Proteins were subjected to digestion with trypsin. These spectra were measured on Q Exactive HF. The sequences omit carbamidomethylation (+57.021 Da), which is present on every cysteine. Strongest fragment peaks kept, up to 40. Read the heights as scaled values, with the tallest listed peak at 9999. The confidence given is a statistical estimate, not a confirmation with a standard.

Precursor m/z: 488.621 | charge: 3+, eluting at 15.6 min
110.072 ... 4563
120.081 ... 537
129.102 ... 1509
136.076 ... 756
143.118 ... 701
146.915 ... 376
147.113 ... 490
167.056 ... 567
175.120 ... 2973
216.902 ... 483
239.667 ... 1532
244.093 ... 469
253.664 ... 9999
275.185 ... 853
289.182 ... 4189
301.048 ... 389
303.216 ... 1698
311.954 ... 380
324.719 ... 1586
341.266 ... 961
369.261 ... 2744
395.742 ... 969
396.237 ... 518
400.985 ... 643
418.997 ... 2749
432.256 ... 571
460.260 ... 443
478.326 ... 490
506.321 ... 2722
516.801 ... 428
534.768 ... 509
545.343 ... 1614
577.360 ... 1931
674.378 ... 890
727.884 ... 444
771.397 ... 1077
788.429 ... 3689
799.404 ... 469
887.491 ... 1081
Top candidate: RLVHAVNEIEKR
Confidence: confident
PTMs: none
Formula: C63H110N22O18
Theoretical neutral mass: 1462.8368 Da
Explained intensity: 74%
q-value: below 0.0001
Measured neutral mass: 1462.841 Da
Assignments: 110.072 imm H | 175.120 y1 | 244.093 internal NE | 253.664 b4++ | 289.182 b5++ | 303.216 y2 | 341.266 a3 | 369.261 b3 | 395.742 b7++ | 432.256 y3 | 460.260 b8++ | 478.326 a4 | 506.321 b4 | 516.801 b9++ | 545.343 y4 | 577.360 b5 | 674.378 y5 | 771.397 y6-NH3 | 788.429 y6 | 887.491 y7